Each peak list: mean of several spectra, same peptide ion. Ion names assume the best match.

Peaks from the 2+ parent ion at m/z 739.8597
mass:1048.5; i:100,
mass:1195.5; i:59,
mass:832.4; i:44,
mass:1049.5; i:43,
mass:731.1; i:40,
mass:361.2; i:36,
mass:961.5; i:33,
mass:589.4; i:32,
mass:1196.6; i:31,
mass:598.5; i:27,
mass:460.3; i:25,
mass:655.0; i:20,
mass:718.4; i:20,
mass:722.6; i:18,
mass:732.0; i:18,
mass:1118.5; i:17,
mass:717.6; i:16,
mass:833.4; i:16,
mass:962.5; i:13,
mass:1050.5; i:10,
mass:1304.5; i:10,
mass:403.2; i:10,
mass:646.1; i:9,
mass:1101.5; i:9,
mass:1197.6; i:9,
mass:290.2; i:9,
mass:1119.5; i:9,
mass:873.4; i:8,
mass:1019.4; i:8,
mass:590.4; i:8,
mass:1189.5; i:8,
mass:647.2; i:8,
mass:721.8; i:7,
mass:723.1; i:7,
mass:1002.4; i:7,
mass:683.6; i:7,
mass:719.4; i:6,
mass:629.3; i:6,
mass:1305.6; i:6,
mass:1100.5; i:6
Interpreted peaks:
290.2: y2 +DR
361.2: y3 +A
460.3: y4 +V
589.4: y5 +E
718.4: y6 +E
832.4: y7 +N
961.5: y8 +E
1048.5: y9 +S
1195.5: y10 +F
598.5: y10(2+)
655.0: y11(2+) +I
683.6: y12(2+) +G
1019.4: b9
1118.5: b10 +V
1189.5: b11 +A
1304.5: b12 +D
629.3: b6-H2O
873.4: b8-NH3
1002.4: b9-NH3
1100.5: b10-H2O
1101.5: b10-NH3
731.1: parent-H2O(2+)
590.4: y5 M+1
719.4: y6 M+1
833.4: y7 M+1
962.5: y8 M+1
1049.5: y9 M+1
1119.5: b10 M+1
1196.6: y10 M+1
1305.6: b12 M+1
Sequence: IGIFSENEEVADR - 99%
Theoretical neutral mass: 1477.7049 Da; Bonds covered: 12 of 12; From protein: Sarcoplasmic/endoplasmic reticulum calcium ATPase 1 (Atp2a1, Q64578); Stretches of unproven order: none

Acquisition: The biological source of the sample is Rattus norvegicus. Fragmentation by CID. The fragment scans are low resolution (about ±0.5 m/z).